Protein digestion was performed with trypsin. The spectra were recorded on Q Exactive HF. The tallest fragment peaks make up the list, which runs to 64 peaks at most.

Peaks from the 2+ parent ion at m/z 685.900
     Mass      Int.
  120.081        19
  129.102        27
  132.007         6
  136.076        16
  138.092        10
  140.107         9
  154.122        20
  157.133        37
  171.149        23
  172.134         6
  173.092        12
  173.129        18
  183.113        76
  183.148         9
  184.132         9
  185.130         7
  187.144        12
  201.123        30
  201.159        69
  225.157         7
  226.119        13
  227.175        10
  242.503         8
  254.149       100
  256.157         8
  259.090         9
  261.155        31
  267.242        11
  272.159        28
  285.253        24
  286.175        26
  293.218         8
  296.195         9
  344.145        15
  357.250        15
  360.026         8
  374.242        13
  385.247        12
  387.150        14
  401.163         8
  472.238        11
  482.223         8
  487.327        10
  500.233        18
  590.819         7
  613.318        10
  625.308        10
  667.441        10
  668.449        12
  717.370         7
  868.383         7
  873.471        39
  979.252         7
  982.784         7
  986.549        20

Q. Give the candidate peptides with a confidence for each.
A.
1) VTALIGVDDLLNK (prob. 99%)

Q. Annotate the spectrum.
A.
m/z 129.10: y1-H2O
m/z 173.13: a2
m/z 183.11: b2-H2O
m/z 201.12: b2
m/z 254.15: b3-H2O
m/z 261.16: y2
m/z 272.16: b3
m/z 286.18: internal TAL
m/z 344.15: internal DDL
m/z 357.25: a4
m/z 374.24: y3
m/z 385.25: b4
m/z 387.15: internal GVDD
m/z 487.33: y4
m/z 717.37: y6
m/z 873.47: y8
m/z 986.55: y9

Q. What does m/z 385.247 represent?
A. m/z 385.247, ion b4, the first 4 residues (VTAL), charge 1+.

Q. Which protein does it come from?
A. Class I hydrophobin B (rodB, E9QT94, Aspergillus fumigatus), residues 93 to 105.